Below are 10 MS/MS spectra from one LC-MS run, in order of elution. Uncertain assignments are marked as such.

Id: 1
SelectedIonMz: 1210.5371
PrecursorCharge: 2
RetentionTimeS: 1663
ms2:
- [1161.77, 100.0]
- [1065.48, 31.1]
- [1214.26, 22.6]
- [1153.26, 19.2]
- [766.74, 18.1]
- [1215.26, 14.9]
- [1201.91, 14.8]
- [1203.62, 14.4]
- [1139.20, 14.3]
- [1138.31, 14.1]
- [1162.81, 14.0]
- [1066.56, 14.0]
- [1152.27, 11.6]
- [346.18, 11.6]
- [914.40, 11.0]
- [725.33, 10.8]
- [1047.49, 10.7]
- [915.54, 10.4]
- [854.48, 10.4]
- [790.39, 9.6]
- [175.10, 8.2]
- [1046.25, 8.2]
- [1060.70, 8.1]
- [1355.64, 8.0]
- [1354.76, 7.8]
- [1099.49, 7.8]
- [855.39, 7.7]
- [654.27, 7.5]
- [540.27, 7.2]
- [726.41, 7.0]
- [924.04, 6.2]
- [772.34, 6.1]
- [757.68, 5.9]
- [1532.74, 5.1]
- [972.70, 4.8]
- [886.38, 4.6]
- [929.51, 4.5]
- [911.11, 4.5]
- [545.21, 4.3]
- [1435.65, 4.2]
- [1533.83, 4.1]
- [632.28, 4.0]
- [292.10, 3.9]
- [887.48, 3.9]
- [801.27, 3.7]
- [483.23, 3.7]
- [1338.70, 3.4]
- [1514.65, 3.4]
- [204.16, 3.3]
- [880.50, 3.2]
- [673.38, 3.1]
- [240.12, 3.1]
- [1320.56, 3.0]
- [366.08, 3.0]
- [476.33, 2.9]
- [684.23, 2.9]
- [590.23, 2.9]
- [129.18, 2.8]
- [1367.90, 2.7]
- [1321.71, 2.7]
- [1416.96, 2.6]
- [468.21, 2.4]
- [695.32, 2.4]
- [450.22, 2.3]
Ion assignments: {"y1": 175.10, "y4": 346.18, "y5": 483.23, "y6": 540.27, "y7": 654.27, "y8": 725.33, "y12": 1065.48, "y17": 1532.74, "y17^2+": 766.74, "y20^2+": 929.51, "b4": 476.33, "b13": 1355.64, "y12-H2O": 1047.49, "y15-H2O": 1320.56, "y17-H2O": 1514.65, "y18-H3PO4^2+": 801.27, "y20-H3PO4^2+": 880.50, "y21-H3PO4^2+": 924.04, "b5-H2O": 545.21, "b6-H2O": 632.28, "b8-H3PO4": 790.39, "b11-H3PO4": 1099.49, "b14-H3PO4": 1354.76, "b23-H3PO4^2+": 1046.25, "precursor-H3PO4^2+": 1161.77, "y12 M+1": 1066.56, "y15-H2O M+1": 1321.71, "y17 M+1": 1533.83}
Matches:
#1 IAYQSSAS[Phospho]PPDSAPGSVANGHGGGR, probability 75%
#2 IAYQSS[Phospho]ASPPDSAPGSVANGHGGGR, probability 20%
The fragments leave the site open.

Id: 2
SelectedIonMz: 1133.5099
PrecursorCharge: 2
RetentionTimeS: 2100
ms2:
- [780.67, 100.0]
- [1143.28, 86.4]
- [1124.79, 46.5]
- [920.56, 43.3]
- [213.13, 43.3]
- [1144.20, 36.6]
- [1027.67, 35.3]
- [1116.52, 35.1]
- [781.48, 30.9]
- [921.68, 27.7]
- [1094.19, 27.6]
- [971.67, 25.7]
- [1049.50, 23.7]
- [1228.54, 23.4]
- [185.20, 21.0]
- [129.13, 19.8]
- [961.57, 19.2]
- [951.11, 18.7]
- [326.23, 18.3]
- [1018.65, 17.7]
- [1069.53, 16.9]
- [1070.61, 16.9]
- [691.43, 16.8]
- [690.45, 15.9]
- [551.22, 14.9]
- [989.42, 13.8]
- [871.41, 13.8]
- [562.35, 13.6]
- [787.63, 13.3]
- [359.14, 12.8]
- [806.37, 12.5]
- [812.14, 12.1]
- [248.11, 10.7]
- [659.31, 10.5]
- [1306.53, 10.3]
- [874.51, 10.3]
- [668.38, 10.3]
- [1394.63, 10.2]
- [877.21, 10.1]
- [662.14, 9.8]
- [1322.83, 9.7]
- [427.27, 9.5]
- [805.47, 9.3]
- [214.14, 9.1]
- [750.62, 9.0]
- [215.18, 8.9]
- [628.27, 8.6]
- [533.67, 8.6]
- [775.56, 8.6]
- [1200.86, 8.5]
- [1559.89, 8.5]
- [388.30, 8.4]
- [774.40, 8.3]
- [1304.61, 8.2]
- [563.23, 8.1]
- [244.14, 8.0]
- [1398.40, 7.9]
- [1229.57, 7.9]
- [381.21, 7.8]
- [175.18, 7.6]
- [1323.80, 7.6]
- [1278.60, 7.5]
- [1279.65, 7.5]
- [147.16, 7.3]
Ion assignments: {"y1": 147.16, "y2": 248.11, "y5": 691.43, "y6": 806.37, "y9": 1049.50, "y12": 1394.63, "y16^2+": 920.56, "y18^2+": 1027.67, "b2": 213.13, "b3": 326.23, "b4": 427.27, "y1-H2O": 129.13, "y3-H2O": 359.14, "a2": 185.20, "precursor-H2O^2+": 1124.79}
Matches:
#1 VLLTSENDDDDGADDKWQ[Deamidated]TK, probability 80%

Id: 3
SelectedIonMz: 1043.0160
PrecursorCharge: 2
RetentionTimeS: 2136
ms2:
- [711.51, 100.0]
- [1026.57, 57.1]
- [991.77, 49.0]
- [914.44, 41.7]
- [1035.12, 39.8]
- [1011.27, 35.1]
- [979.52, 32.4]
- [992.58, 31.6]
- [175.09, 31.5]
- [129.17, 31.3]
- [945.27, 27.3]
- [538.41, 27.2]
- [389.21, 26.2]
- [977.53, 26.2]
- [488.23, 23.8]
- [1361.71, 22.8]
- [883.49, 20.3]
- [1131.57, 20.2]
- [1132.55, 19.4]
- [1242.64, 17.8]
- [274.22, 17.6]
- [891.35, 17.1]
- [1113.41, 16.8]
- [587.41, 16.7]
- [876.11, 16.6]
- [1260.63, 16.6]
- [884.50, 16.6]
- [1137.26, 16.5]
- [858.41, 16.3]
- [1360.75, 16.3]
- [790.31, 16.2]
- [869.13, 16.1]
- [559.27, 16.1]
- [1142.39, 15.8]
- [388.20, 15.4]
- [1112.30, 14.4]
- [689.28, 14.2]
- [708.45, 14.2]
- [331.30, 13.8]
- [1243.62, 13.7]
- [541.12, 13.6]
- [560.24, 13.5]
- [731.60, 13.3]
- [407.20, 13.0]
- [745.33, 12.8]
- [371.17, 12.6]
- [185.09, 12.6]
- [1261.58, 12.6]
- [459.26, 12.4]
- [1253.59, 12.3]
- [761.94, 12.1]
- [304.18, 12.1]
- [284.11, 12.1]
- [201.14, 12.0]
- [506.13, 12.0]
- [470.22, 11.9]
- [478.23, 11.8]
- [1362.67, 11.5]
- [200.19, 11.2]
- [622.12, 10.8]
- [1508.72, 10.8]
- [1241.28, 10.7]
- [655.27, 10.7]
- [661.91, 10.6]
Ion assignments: {"y3": 331.30, "y5": 459.26, "y6": 587.41, "y12": 1260.63, "y13": 1361.71, "y14": 1508.72, "b4": 407.20, "b5": 506.13, "y1-H2O": 129.17, "y2-H2O": 200.19, "y2-NH3": 201.14, "y12-H2O": 1242.64, "b4-H2O": 389.21, "b5-H2O": 488.23, "b6-H2O": 559.27, "a5": 478.23, "y12-H2O M+1": 1243.62, "y12 M+1": 1261.58, "y13 M+1": 1362.67}
Matches:
#1 TCTTVAFTQVN[Deamidated]SEDKGALAK, probability 45%
#2 TCTTVAFTQ[Deamidated]VNSEDKGALAK, probability 45%
The fragments leave the site open.

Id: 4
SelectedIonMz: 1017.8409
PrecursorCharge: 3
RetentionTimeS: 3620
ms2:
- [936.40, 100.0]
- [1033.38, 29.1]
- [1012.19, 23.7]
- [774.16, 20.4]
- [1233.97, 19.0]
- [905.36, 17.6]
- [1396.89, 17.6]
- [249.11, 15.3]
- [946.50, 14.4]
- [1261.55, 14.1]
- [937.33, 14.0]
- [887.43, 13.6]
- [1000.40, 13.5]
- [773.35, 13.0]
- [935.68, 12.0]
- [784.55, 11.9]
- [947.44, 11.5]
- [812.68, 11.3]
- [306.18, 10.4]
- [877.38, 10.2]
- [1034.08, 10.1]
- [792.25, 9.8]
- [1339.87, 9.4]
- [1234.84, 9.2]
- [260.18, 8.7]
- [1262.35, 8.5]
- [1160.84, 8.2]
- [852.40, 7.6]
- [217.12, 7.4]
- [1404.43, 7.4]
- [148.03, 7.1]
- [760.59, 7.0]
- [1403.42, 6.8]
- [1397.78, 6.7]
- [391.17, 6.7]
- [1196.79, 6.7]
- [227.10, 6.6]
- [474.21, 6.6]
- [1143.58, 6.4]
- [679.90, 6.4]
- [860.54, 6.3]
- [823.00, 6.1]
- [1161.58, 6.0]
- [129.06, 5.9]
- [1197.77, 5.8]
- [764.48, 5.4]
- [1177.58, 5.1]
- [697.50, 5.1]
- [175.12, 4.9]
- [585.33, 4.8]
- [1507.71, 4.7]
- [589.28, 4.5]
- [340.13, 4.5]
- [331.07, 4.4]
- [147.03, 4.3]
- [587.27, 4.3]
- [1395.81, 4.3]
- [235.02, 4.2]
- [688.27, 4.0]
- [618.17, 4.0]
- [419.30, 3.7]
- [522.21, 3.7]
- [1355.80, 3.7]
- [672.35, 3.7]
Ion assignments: {"y1": 147.03, "y2": 260.18, "y5": 585.33, "y6": 672.35, "y19^2+": 1033.38, "y24^2+": 1261.55, "y27^3+": 936.40, "b6": 587.27, "b12": 1143.58, "b24^2+": 1233.97, "b27^2+": 1396.89, "y27-H2O^2+": 1395.81, "b2-NH3": 227.10, "precursor-H2O^3+": 1012.19}
Matches:
#1 RSTGQGVEGN[Deamidated]GVPWGTPPRDSGWSPLDIK, probability 45%
#2 RSTGQGVEGNGVPWGTPPRDSGWSPLDIK picked at isotope +1, probability 30%
A deamidated peptide is hard to tell from a heavier isotope of the unmodified one.

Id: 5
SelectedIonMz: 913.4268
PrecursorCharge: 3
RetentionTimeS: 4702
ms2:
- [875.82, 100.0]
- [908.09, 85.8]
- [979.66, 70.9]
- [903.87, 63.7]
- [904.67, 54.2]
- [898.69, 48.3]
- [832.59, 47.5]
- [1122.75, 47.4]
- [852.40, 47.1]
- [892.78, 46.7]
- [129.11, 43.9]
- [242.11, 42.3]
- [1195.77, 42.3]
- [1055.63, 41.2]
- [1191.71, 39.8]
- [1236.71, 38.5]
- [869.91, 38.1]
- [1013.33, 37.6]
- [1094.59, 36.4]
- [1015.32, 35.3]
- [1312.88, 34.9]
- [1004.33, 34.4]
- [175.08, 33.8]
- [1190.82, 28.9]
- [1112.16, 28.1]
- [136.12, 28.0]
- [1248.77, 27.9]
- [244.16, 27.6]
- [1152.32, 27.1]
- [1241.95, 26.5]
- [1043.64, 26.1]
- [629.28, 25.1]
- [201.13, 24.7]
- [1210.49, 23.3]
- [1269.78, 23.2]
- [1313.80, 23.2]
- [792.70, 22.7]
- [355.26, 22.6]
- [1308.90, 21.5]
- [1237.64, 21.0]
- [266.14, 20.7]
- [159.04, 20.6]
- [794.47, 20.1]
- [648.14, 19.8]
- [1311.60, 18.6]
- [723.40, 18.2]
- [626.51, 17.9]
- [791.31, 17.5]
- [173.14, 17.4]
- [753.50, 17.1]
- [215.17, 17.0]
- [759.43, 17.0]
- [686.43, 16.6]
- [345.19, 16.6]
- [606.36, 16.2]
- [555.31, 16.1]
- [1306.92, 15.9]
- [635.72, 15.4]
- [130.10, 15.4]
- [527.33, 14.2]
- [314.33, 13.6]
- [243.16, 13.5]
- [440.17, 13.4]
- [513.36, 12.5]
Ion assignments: {"y1": 175.08, "y8": 1004.33, "y17^2+": 1013.33, "y18^2+": 1094.59, "y20^2+": 1195.77, "y22^2+": 1312.88, "y22^3+": 875.82, "b2": 201.13, "a2": 173.14, "y19^2+ or b20^2+": 1152.32, "imm Y": 136.12}
Matches:
#1 ISFSDYQNYLVNSCVKENPTMER picked at isotope +1, probability 65%
#2 ETHGGEEEMAEAIAELHLSGTVTGNR, probability 5%
The evidence is split between these peptides.

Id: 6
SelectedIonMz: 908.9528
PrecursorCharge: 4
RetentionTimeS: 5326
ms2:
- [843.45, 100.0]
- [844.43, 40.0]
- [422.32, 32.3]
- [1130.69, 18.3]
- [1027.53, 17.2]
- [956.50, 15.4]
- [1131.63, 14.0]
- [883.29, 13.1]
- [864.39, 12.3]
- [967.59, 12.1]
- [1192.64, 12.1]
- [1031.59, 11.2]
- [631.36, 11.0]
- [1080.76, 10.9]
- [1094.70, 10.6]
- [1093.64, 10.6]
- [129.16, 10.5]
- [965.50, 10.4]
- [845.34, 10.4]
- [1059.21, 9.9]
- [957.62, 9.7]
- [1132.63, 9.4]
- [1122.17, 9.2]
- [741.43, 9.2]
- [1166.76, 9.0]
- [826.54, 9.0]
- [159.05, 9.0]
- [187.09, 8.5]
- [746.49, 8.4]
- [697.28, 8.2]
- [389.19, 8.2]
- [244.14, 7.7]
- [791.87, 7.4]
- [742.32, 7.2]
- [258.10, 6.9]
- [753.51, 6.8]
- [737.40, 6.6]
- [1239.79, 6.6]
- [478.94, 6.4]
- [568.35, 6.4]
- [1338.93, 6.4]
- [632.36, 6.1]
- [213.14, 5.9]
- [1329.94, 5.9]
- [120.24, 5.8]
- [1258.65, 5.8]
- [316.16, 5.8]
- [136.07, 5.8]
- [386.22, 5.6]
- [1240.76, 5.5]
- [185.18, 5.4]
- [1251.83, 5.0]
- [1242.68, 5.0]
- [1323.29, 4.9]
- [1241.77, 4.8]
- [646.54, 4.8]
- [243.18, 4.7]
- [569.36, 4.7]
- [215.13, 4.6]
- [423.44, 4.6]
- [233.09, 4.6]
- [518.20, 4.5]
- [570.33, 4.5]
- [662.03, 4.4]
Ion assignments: {"y3": 389.19, "y4": 518.20, "y5": 631.36, "y6": 746.49, "y7": 843.45, "y7^2+": 422.32, "y8": 956.50, "y8^2+": 478.94, "y9": 1027.53, "y10": 1130.69, "y11": 1258.65, "b2": 187.09, "b21^2+": 1059.21, "b25^2+": 1251.83, "b27^2+": 1338.93, "y1-H2O": 129.16, "y2-NH3": 258.10, "b22-H2O^2+": 1093.64, "b23-H2O^2+": 1122.17, "b25-H2O^2+": 1242.68, "a2": 159.05, "a8": 737.40, "imm F": 120.24, "y5 M+1": 632.36, "y7 M+1": 844.43, "y8 M+1": 957.62, "y10 M+1": 1131.63}
Matches:
#1 VSFSSSGLNSLEGEINKGPNVSGLQCAIPDLENQK picked at isotope +1, probability 40%
#2 VSFSSSGLN[Deamidated]SLEGEINKGPNVSGLQCAIPDLENQK, probability 35%
#3 VSFSSSGLNSLEGEIN[Deamidated]KGPNVSGLQCAIPDLENQK, probability 5%
#4 VSFSSSGLNSLEGEINKGPN[Deamidated]VSGLQCAIPDLENQK, probability 5%

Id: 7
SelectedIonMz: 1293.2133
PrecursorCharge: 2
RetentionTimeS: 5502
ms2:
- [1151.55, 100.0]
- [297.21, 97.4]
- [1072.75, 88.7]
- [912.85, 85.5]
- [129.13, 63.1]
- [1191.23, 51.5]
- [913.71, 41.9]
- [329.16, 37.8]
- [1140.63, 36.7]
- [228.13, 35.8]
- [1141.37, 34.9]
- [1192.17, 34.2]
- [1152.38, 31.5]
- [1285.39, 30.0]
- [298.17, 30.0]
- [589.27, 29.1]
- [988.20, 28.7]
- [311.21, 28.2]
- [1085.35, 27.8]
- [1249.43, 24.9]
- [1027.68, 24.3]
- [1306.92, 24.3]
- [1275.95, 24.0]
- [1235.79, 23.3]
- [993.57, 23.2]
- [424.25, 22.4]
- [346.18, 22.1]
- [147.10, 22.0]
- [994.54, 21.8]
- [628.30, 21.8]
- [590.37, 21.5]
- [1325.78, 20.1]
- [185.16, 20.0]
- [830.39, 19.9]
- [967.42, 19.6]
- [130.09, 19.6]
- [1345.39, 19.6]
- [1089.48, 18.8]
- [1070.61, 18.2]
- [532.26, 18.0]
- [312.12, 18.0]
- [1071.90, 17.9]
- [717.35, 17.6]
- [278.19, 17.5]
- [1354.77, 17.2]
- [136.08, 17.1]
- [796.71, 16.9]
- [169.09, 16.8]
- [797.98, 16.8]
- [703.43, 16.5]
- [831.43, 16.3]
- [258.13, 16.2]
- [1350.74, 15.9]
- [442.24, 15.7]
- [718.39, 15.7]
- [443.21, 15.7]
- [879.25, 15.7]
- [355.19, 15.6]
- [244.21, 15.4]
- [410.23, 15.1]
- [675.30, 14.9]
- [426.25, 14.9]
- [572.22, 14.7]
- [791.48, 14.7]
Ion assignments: {"y1": 147.10, "y3": 346.18, "y4": 532.26, "y5": 589.27, "y6": 717.35, "y7": 830.39, "y10": 1235.79, "y18^2+": 988.20, "b2": 228.13, "b3": 329.16, "b4": 442.24, "y1-H2O": 129.13, "y2-NH3": 258.13, "y5-NH3": 572.22, "b3-H2O": 311.21, "b4-H2O": 424.25, "y14^2+ or b16^2+": 796.71, "b10 or y8": 993.57, "imm Y": 136.08}
Matches:
#1 VQTLPAKPSAATLALEYLQGWAQK picked at isotope +1, probability 99%

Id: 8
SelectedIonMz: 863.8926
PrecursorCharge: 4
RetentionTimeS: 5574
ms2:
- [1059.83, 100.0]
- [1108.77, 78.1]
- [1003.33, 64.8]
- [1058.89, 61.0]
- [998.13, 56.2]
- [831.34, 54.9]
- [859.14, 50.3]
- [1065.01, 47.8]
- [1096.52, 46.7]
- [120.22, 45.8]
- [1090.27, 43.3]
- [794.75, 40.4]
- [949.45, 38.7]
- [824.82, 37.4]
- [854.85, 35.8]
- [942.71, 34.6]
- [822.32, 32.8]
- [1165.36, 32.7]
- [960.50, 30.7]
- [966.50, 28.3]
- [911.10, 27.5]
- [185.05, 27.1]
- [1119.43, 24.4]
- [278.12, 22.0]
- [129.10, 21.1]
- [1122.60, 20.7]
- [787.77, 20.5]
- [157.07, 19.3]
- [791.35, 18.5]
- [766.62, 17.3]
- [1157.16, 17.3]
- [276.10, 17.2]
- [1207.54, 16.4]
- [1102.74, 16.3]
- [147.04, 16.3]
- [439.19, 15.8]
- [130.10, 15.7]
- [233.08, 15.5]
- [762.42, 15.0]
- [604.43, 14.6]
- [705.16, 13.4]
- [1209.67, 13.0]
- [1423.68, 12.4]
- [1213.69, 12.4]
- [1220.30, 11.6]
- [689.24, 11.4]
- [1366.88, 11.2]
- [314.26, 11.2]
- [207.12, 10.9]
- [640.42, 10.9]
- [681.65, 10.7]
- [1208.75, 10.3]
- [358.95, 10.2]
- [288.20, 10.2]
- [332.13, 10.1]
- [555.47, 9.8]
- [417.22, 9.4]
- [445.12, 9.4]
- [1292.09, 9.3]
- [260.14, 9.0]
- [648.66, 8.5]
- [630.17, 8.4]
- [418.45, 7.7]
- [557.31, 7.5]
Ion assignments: {"y1": 147.04, "y2": 260.14, "y32^3+": 1122.60, "b4": 417.22, "b7": 791.35, "b11": 1213.69, "y1-H2O": 129.10, "b13-H2O": 1423.68, "b19-H3PO4^2+": 960.50, "a3": 288.20}
Matches:
#1 SVETCDRS[Phospho]VGVEVSVCETGSNTEASGSDLTLLK, probability 15%
#2 SVETCDRSVGVEVSVCETGSNTEASGSDLT[Phospho]LLK, probability 10%
#3 S[Phospho]VETCDRSVGVEVSVCETGSNTEASGSDLTLLK, probability 10%
#4 SVETCDRSVGVEVSVCETGSNTEASGS[Phospho]DLTLLK, probability 5%
The fragments leave the site open.

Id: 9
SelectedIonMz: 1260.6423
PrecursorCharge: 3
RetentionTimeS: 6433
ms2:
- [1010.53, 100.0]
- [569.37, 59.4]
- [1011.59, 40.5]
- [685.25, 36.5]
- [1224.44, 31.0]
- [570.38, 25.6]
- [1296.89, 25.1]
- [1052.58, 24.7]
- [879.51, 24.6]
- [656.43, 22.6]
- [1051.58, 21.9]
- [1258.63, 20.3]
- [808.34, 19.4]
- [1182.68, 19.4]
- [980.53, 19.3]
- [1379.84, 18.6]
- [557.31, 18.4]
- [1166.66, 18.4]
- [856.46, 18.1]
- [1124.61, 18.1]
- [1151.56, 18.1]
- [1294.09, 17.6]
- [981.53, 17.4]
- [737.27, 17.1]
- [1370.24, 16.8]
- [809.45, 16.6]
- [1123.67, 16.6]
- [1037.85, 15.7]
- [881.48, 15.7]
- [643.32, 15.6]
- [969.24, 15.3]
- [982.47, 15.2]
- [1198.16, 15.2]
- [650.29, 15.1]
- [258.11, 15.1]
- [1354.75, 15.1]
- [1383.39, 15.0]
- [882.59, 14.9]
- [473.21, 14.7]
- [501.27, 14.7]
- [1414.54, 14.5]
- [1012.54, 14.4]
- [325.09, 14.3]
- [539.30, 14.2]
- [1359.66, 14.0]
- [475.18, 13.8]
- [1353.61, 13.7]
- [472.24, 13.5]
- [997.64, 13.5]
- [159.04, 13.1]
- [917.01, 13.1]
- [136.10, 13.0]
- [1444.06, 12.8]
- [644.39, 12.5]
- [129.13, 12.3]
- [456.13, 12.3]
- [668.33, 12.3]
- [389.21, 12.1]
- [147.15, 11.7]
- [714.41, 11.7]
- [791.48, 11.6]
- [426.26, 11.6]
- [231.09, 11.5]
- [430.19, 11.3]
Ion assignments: {"y1": 147.15, "y4": 472.24, "y5": 569.37, "y6": 656.43, "y8": 856.46, "y10": 1010.53, "y11": 1123.67, "y12": 1224.44, "y13": 1353.61, "b5": 557.31, "b6": 685.25, "b8": 881.48, "y1-H2O": 129.13, "y2-H2O": 258.11, "b5-H2O": 539.30, "a4": 430.19, "imm W": 159.04, "y5 M+1": 570.38, "y10 M+1": 1011.59}
Matches:
#1 QCEPVQPVTTWEIASLPSTAVTSETLPGSLSPPVEK picked at isotope +1, probability 90%

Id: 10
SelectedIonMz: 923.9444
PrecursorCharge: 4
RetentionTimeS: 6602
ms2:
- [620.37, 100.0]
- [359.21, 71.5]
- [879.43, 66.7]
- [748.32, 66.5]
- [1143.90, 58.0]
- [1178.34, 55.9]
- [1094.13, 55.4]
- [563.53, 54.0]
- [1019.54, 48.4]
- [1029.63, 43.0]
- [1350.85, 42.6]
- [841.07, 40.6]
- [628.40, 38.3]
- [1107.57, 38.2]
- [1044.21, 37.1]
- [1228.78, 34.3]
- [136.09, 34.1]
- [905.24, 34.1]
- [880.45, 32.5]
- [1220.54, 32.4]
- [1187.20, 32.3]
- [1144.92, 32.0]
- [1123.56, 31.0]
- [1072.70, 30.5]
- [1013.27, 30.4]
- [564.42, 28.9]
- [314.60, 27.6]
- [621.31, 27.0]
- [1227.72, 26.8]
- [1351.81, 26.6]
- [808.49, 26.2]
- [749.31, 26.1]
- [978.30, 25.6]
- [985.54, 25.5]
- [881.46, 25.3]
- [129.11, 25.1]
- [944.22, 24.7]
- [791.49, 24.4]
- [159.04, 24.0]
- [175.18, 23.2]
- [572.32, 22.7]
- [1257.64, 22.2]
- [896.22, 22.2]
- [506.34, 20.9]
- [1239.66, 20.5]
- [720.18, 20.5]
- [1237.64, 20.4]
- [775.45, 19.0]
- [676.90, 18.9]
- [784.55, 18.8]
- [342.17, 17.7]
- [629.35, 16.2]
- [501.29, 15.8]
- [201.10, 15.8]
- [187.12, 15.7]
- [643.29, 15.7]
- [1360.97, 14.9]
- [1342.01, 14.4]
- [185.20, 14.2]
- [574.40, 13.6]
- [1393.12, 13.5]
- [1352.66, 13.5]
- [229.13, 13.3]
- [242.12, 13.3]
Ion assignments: {"y1": 175.18, "y3": 359.21, "y4": 506.34, "y6": 620.37, "y7": 748.32, "y8": 879.43, "y10": 1107.57, "y11": 1220.54, "b4^2+": 229.13, "b11": 1239.66, "b12^2+": 676.90, "b14^2+": 784.55, "b15^2+": 841.07, "b16^2+": 905.24, "b20^2+": 1094.13, "b21^2+": 1143.90, "b22^2+": 1187.20, "b25^2+": 1350.85, "b29^3+": 1044.21, "y3-NH3": 342.17, "y6 M+1": 621.31, "y7 M+1": 749.31, "y8 M+1": 880.45}
Matches:
#1 MTSHHFEGAQILSQLQCSGMVSVLDLMQGGFPSR picked at isotope +1, probability 98%

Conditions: This sample is of Mus musculus origin. The sample: strain: TX1072 female embryonic stem cell line or derived clone; material: embryonic stem cell nuclear extract; extract: anti-FLAG immunoprecipitation, on-bead digest. The protease used was trypsin. Instrument: Orbitrap Fusion, HCD. Low-resolution MS/MS; allow 0.5 m/z on fragment masses.